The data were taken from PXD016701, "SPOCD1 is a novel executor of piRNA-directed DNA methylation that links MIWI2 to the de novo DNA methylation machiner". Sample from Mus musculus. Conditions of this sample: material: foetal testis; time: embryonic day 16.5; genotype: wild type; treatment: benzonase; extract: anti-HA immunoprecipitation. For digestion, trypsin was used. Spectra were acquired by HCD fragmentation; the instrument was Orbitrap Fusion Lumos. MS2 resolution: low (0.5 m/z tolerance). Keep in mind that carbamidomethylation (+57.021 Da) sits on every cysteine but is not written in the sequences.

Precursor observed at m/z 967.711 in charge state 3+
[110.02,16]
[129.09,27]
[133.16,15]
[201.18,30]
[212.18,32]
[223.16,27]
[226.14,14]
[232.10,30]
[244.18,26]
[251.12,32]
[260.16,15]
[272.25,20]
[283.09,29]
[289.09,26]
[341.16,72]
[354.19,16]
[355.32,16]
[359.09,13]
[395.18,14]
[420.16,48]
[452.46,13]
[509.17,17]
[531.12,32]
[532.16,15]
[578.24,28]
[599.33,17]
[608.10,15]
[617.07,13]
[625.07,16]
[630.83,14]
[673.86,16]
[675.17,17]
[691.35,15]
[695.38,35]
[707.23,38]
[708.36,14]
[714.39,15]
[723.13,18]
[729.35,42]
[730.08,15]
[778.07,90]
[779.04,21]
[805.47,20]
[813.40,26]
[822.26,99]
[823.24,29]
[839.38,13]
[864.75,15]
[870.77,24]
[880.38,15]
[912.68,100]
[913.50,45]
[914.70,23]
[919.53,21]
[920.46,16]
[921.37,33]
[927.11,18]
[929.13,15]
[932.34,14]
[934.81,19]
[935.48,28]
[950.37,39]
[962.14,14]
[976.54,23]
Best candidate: CVCPTGFQPNAAGSECEDVDECENR
Assignment confidence: 90%
Next best: nothing close
Modified residues: only the fixed ones
Bond coverage: 9 of 24
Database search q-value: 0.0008
Precursor neutral mass: 2900.111 Da
Fragment matches: 232.10 -> a(2); 260.16 -> b(2); 289.09 -> y(2); 354.19 -> y(5)^2; 420.16 -> b(3); 578.24 -> y(4); 675.17 -> b(6); 707.23 -> y(5); 708.36 -> y(5) iso1; 822.26 -> y(6) or b(7); 870.77 -> y(15)^2; 921.37 -> y(7); 932.34 -> b(8)-H2O; 950.37 -> b(8); 976.54 -> y(17)^2